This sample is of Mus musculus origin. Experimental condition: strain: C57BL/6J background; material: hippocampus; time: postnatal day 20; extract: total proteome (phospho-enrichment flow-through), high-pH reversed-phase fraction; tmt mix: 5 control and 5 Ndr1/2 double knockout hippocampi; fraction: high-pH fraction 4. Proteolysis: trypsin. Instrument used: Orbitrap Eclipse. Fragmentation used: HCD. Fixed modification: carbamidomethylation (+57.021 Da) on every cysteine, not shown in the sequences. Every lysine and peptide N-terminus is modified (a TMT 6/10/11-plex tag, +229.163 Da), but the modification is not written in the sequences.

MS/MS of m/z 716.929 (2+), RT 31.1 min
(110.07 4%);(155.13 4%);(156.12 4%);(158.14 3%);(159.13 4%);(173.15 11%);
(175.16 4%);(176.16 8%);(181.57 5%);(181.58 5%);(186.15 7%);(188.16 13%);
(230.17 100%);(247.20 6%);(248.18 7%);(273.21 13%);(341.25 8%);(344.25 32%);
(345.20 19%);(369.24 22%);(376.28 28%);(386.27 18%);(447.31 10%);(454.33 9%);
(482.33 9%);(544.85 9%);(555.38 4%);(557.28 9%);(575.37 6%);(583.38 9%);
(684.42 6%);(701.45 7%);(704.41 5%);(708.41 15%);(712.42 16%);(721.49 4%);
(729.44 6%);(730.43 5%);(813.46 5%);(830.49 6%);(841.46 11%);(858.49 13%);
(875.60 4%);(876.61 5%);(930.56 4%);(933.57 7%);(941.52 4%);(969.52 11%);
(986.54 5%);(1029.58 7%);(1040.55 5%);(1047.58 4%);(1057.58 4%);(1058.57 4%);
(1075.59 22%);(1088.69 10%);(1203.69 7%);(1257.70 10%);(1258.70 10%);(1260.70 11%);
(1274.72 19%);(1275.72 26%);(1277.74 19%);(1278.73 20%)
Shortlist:
  RLTEEQAK (prob. 99%)
Chemical formula: C56[13C]8H111N15[15N]2O19
Explained intensity: 42%
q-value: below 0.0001
Neutral mass: 1431.843 Da
Identified fragments: 376.28 = y(1); 447.31 = y(2); 575.37 = y(3); 704.41 = y(4); 1047.58 = y(7); 386.27 = b(1); 729.44 = b(4); 858.49 = b(5); 986.54 = b(6); 1057.58 = b(7); 1029.58 = y(7)-H2O; 482.33 = b(2)-NH3; 583.38 = b(3)-NH3; 712.42 = b(4)-NH3; 841.46 = b(5)-NH3; 969.52 = b(6)-NH3; 1040.55 = b(7)-NH3; 701.45 = a(4); 830.49 = a(5); 708.41 = p-NH3 2+; 230.17 = cleaved tag